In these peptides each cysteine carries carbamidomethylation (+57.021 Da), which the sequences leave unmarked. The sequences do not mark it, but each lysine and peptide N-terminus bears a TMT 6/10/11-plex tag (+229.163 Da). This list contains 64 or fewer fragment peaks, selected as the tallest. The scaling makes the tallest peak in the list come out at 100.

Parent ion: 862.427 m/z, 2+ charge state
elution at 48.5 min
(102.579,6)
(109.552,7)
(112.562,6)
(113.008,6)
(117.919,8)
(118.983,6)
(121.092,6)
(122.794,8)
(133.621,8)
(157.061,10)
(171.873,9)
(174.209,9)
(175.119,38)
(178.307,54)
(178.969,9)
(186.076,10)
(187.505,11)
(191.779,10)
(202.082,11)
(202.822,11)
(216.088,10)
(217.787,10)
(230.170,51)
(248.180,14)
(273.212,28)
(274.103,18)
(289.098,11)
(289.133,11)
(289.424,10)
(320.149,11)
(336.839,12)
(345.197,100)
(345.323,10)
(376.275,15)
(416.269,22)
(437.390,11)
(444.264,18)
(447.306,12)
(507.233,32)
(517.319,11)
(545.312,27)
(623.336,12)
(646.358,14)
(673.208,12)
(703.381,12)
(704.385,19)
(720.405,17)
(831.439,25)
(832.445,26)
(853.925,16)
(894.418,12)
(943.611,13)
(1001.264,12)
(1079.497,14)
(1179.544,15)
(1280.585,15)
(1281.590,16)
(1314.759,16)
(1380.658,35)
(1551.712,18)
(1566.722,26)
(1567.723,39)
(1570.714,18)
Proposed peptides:
1. DVTTGQLSGESNMR	99%
Modified residues: only the fixed ones
Calculated monoisotopic mass: 1722.8410 Da
Share of listed intensity explained: 41%
Cleavages seen: 8 of 13
Species: Mus musculus
Measured neutral mass: 1722.839 Da
Annotated peaks: 175.119 y1, 230.170 tag ion, 274.103 int SGE, 289.133 y2-NH3, 345.197 b1, 416.269 a2, 444.264 b2, 507.233 y4, 517.319 a3, 545.312 b3, 646.358 b4, 703.381 b5, 831.439 b6, 832.445 b6 isotope, 1179.544 y11, 1280.585 y12, 1281.590 y12 isotope

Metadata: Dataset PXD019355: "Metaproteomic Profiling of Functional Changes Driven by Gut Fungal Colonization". Species of origin: Mus musculus. Sample details: material: jejunal tissue. The proteins were cleaved with trypsin. The instrument was Orbitrap Fusion Lumos, and the fragmentation method was HCD.